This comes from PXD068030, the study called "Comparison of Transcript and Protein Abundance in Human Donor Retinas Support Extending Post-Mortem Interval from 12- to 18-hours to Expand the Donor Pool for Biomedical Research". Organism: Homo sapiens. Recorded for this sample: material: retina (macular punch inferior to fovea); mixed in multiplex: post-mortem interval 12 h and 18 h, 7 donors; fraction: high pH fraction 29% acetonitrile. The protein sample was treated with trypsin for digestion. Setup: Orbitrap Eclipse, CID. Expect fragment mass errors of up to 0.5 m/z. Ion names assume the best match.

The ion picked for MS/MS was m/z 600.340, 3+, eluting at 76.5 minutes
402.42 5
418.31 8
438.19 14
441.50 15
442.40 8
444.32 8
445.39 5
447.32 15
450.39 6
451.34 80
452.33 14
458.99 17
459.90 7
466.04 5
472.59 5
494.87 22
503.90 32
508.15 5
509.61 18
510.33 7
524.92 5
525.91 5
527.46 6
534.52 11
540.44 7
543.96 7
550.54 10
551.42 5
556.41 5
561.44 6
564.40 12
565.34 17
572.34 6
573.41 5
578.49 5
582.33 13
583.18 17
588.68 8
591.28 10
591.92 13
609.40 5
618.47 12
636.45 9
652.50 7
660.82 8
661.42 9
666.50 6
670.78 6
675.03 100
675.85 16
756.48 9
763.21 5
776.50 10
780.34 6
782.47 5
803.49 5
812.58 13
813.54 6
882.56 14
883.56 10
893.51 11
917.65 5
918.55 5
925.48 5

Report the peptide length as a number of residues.
9 residues in total.

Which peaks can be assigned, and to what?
[(451.34, "y1 +K[TMTpro]"), (564.40, "y2 +I"), (510.33, "y6++"), (780.34, "b3 +[TMTpro]-C[Carbamidomethyl]WE"), (893.51, "b4 +I"), (447.32, "b4++"), (503.90, "b5++ +I"), (618.47, "b7++ +DN"), (675.03, "b8++ +I"), (661.42, "y3-NH3"), (494.87, "b5-H2O++"), (452.33, "y1 isotope")]

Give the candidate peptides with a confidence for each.
  [TMTpro]-C[Carbamidomethyl]WEIIDNIK[TMTpro] [99%]